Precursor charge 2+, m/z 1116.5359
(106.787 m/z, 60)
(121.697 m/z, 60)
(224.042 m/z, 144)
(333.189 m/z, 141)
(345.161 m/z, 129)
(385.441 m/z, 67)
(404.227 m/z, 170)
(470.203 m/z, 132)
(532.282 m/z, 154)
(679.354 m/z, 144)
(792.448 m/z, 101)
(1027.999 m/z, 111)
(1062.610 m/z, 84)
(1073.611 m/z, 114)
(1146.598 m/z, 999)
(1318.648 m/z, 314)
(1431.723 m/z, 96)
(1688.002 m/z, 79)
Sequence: GSAGSGAAQNIGDPQEIFQAGTR - 90%
Modified residues: none | Calculated monoisotopic mass: 2231.0567 Da | Precursor error: +0.3 ppm | Intensity explained: 73% | From protein: Multidrug resistance protein 3 (bmr3, P96712) | Protein positions: 434-456
Annotated peaks: 1146.60 is y10, 1318.65 is y12, 404.23 is y4, 532.28 is y5, 679.35 is y6, 333.19 is y3, 470.20 is b7-H2O, 792.45 is y7, 1431.72 is y13

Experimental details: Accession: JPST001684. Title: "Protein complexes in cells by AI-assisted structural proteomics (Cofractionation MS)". Sample origin: Bacillus subtilis subsp. subtilis str. 168. The sample: strain: 168. Protein cleavage by trypsin. Instrument = Q Exactive.